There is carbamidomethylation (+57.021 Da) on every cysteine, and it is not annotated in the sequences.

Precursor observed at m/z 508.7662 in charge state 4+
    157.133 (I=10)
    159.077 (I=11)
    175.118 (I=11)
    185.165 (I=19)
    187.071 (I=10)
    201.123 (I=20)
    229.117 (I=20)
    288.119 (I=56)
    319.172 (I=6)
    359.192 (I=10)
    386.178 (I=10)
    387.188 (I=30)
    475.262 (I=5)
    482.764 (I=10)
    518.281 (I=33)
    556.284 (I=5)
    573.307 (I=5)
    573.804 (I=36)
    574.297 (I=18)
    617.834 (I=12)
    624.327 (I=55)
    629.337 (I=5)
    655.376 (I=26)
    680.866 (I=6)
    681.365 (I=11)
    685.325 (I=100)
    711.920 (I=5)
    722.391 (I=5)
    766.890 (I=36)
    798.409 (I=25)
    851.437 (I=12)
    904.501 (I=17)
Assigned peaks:
ion	m/z
y1 +R	175.118
y3 +GS	319.172
y6 +QFK	722.391
y7 +E	851.437
y8^2 +L	482.764
y9^2 +A	518.281
y11^2 +AQ	617.834
b3 +RND	386.178
b5 +LG	556.284
b6 +E	685.325
b7 +L	798.409
y10-H2O^2	573.307
y10-NH3^2	573.804
int(GE)	187.071
int(DL-CO)	201.123
int(DL)	229.117
Top hit: RNDLGELAQALEQFKGSR
Posterior probability: 0.90
Could also be: n/a
PTMs: none
Explained intensity: 50%
Cleavages seen: 10 of 17
Source protein: Sigma-54 dependent transcriptional regulator (PP_0051, Q88RS8)
Position in protein: 389-406
Protein's organism: Pseudomonas putida
Precursor neutral mass: 2031.036 Da
Residues whose order the peaks leave open: R1-D3, L4-G5, A8-Q9, Q13-K15, G16-S17
Apparently also in the isolation window: TGEVLGDLDEVFKYYRK (4+), giving b2 159.077, b3 288.119, b4 387.188, y4 629.337, y6 904.501

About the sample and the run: This one is from Pseudomonas putida KT2440. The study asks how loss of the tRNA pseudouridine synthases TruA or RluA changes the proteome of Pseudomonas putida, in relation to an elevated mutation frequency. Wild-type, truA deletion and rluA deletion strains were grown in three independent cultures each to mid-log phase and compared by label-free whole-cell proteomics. The protease here was trypsin. Instrument = LTQ Orbitrap XL.